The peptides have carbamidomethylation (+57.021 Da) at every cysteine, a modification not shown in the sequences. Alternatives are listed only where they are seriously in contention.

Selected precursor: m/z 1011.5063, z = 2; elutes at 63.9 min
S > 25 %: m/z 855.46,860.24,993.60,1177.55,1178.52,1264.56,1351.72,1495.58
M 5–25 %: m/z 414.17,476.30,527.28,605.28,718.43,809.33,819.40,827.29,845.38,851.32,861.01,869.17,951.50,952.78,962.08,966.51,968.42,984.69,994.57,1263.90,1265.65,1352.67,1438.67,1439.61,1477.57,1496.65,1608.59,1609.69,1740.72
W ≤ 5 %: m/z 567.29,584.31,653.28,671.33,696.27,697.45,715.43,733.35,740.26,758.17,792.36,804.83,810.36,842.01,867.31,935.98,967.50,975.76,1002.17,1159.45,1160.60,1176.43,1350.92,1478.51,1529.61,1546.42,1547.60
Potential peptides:
- VWQLGSSSPNFTLEGHEK[Label:13C(6)] (0.99)
Mods: a heavy SILAC label on K18 | Formula: C84[13C]6H134N24O29 | Calculated monoisotopic mass: 2020.9950 Da | Mass error: +1.5 ppm | Share of listed intensity explained: 58% | Bonds covered: 14 of 17 | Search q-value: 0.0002 | Taxon: Mus musculus
Assignments: 414.17 = b3+; 476.30 = y4+; 527.28 = b4+; 567.29 = b5-NH3+; 584.31 = b5+; 605.28 = y5+; 653.28 = b6-H2O+; 671.33 = b6+; 718.43 = y6+; 740.26 = b7-H2O+; 804.83 = y15++; 819.40 = y7+; 827.29 = b8-H2O+; 845.38 = b8+; 869.17 = y16++; 962.08 = y17++; 966.51 = y8+; 967.50 = y8+ isotope; 1159.45 = y10-H2O+; 1177.55 = y10+; 1178.52 = y10+ isotope; 1264.56 = y11+; 1265.65 = y11+ isotope; 1351.72 = y12+; 1352.67 = y12+ isotope; 1438.67 = y13+; 1439.61 = y13+ isotope; 1477.57 = y14-H2O+; 1478.51 = y14-H2O+ isotope; 1495.58 = y14+; 1496.65 = y14+ isotope; 1529.61 = b14-NH3+; 1608.59 = y15+; 1609.69 = y15+ isotope; 1740.72 = b16+

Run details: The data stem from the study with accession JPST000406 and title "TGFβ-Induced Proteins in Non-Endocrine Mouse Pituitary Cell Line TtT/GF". Species of origin: Mus musculus. The sample: strain: TtT/GF; material: cultured cells; silac mix: vehicle (light) and TGFβ (heavy); fraction: fraction 9. The digest was prepared with trypsin. Spectra were acquired on LTQ Orbitrap. Fragment tolerance: 0.5 m/z.